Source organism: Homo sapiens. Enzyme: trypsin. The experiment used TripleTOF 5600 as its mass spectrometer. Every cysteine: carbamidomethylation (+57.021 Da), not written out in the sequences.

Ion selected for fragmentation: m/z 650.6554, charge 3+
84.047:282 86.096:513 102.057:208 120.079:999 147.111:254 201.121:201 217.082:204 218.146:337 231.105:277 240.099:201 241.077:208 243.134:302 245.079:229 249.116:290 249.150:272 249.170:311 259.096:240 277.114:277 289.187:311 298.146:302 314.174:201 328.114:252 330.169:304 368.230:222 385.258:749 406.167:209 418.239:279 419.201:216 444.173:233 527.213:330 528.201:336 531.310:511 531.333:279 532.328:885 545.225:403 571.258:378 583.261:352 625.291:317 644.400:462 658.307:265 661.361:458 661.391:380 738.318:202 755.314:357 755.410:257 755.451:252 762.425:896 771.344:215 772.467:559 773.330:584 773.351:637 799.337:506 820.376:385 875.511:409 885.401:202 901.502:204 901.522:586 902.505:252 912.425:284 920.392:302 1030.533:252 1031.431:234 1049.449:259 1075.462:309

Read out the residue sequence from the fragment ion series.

The precursor is at m/z 650.6554, its charge is 3+, and its neutral mass is 1948.944 Da.

y ions read from the C-terminal end; the starting point is water plus a proton (19.018):
y1 147.111: +128.093 = K
y2 218.146: +71.035 = A
y3 289.187: +71.041 = A
y5 531.310: +242.123 = a gap, perhaps E + L/I, or K + N
y6 644.400: +113.090 = L/I
y7 772.467: +128.067 = Q
y8 901.502: +129.035 = E
y9 1030.533: +129.031 = E
Beyond the last y ion, up to the whole peptide (MH+): 919.42 = residues left unassigned

Series: b; read from: N-terminus; start: a proton (1.007):
b(n) 444.173: +443.166 = residues left unassigned
b(n) 545.225: +101.052 = T
b(n) 658.307: +113.082 = L/I
b(n) 773.330: +115.023 = D
b(n) 920.392: +147.062 = F
b(n) 1049.449: +129.057 = E

So far the sequence reads (443.166 Da)TLDFEEQL(242.123 Da)AAK, with masses in place of the unread parts. Any L could be I.

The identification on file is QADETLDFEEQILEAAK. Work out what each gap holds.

QADE weighs 443.165, for the gap of 443.166.
LE weighs 242.127, for the gap of 242.123.
Its calculated mass is 1948.927 Da, and the precursor gives 1948.944.

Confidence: 99%
Interpreted peaks: 86.10: Imm-L/I; 120.08: Imm-F; 147.11: y1; 201.12: y2-NH3; 218.15: y2; 289.19: y3; 444.17: b4; 527.21: b5-H2O; 528.20: b5-NH3; 531.31: y5; 545.23: b5; 644.40: y6; 658.31: b6; 755.31: b7-H2O; 772.47: y7; 773.33: b7; 901.50: y8; 920.39: b8; 1030.53: y9; 1031.43: b9-H2O; 1049.45: b9